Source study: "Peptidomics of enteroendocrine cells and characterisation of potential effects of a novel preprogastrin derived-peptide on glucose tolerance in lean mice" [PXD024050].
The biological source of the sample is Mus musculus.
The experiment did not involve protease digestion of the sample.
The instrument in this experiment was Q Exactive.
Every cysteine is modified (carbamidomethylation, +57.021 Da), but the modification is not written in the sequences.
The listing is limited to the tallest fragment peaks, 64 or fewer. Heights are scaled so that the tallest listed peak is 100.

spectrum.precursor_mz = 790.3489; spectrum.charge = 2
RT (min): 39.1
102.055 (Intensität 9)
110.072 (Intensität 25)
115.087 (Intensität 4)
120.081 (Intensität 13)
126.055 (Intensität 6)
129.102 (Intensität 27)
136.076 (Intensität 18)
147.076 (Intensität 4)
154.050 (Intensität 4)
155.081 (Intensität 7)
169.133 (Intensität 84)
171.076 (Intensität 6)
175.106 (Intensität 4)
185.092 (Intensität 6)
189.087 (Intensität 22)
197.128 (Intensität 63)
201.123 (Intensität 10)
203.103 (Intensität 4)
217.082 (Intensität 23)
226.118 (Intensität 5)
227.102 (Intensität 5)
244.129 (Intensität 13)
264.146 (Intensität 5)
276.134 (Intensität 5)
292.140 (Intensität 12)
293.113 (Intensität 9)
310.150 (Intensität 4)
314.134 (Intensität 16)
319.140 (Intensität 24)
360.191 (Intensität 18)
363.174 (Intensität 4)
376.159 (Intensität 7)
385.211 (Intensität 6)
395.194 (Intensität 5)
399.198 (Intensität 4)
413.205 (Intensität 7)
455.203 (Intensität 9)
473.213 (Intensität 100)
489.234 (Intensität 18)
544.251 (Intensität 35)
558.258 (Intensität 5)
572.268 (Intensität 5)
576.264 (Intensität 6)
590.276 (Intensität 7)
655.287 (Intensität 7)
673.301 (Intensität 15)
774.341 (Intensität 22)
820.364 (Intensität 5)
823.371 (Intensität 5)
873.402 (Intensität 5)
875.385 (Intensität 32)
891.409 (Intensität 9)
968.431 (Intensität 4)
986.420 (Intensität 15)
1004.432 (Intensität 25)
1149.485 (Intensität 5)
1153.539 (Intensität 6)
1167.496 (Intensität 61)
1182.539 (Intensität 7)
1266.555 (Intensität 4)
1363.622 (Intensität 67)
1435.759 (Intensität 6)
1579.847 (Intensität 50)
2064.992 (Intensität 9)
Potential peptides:
#1 SEPVYETTEAPGHY (99%)
PTMs: none; Molecular formula: C70H98N16O26; Calculated mass: 1578.6838 Da; Mass error: -0.4 ppm; Share of listed intensity explained: 78%; Bond coverage: 11 of 13; Organism: Mus musculus; Precursor neutral mass: 1578.683 Da; Residues whose order the peaks leave open: S1-E2, H13-Y14
Fragment assignments:
mz,ion
473.21,y4
169.13,internal PV-CO
1363.62,y12
197.13,internal PV
1167.50,y10
544.25,y5
875.39,y8
110.07,immonium H
1004.43,y9
319.14,y2
217.08,b2
189.09,a2
774.34,y7
136.08,immonium Y
360.19,internal PVY
489.23,internal EPVY
314.13,b3
673.30,y6
986.42,y9-H2O
292.14,internal PGH
293.11,internal YE
455.20,y4-H2O
102.06,immonium E
413.21,b4
155.08,internal PG
376.16,y3
655.29,y6-H2O
185.09,internal TT-H2O
576.26,b5
395.19,b4-H2O
1149.49,y10-H2O
227.10,internal EP
226.12,internal APG
558.26,b5-H2O
363.17,internal APGH
203.10,internal TT
1266.56,y11
175.11,internal TT-CO